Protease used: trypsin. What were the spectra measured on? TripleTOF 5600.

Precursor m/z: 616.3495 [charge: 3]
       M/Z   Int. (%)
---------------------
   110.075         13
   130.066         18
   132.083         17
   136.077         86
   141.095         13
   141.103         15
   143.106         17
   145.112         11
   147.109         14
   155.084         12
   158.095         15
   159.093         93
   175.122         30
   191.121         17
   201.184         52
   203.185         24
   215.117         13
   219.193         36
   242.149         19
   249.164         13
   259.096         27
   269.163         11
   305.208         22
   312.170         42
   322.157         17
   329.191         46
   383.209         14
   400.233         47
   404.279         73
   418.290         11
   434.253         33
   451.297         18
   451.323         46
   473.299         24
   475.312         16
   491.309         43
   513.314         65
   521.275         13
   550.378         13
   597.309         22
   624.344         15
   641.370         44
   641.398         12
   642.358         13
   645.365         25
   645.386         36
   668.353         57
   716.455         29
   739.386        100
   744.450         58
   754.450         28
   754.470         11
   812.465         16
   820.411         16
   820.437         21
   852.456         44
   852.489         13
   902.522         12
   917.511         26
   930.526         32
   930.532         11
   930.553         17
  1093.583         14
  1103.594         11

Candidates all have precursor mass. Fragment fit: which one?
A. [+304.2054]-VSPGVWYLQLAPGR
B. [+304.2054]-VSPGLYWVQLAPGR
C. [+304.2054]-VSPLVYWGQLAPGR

Option: A; peptide: [+304.2054]-VSPGVWYLQLAPGR. Count the b and y ions that match: 14 for A, 8 for B and 7 for C.

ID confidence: 0.99
Matched peaks: 159.093 -> immonium W, 136.077 -> immonium Y, 404.279 -> b1, 513.314 -> y5, 744.450 -> b5, 400.233 -> y4, 329.191 -> y3, 641.370 -> y6, 491.309 -> b2, 312.170 -> y3-NH3, 645.386 -> b4, 175.122 -> y1, 716.455 -> a5, 754.450 -> y7, 917.511 -> y8, 473.299 -> b2-H2O, 305.208 -> cleaved tag, 242.149 -> LQ internal, 158.095 -> y1-NH3, 624.344 -> y6-NH3, 1093.583 -> b7, 383.209 -> y4-NH3, 215.117 -> y2-NH3, 1103.594 -> y9, 930.532 -> b6